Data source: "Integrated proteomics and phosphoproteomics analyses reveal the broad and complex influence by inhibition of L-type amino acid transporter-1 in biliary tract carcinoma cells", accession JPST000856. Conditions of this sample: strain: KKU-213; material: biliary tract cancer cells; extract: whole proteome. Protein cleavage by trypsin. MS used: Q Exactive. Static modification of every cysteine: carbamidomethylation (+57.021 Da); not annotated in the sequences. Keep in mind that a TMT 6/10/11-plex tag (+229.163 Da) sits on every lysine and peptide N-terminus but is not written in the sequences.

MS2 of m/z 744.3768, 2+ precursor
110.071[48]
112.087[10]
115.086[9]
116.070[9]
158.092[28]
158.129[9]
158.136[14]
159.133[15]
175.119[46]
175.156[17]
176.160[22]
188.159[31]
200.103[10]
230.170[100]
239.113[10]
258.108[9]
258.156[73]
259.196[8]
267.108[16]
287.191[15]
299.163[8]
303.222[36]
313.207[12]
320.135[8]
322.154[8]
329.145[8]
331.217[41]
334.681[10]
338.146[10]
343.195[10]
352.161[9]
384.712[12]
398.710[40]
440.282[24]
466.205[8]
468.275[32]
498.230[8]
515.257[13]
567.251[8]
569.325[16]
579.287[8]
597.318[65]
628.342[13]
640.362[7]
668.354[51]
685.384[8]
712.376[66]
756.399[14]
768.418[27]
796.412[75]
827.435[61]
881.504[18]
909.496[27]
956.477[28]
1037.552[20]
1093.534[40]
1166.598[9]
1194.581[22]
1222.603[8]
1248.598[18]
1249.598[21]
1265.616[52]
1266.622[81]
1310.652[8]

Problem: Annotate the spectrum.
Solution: imm H (110.071), imm R-NH3 (112.087), y1-NH3+ (158.092), y1+ (175.119), tag ion (230.170), y2-CH4SO+ (258.156), a1+ (303.222), HEA-H2O internal (320.135), y2+ (322.154), EAQ internal (329.145), b1+ (331.217), HEA internal (338.146), b5++ (398.710), a2+ (440.282), HEAQ internal (466.205), b2+ (468.275), y4-CH4SO+ (515.257), a3+ (569.325), b3+ (597.318), y5-CH4SO+ (628.342), a4+ (640.362), b4+ (668.354), p-CH4SO++ (712.376), y6-CH4SO+ (756.399), a5+ (768.418), b5+ (796.412), y7-CH4SO+ (827.435), a6+ (881.504), b6+ (909.496), y8-CH4SO+ (956.477), b7+ (1037.552), y9-CH4SO+ (1093.534), b8+ (1166.598)

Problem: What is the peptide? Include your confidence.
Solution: THEAQIQEM(ox)R (confidence 0.99)

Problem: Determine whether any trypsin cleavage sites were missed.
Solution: None were missed.

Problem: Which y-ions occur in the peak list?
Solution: y1 and y2.

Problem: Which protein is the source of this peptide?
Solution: Myosin-9 (MYH9, P35579), residues 1182 to 1191.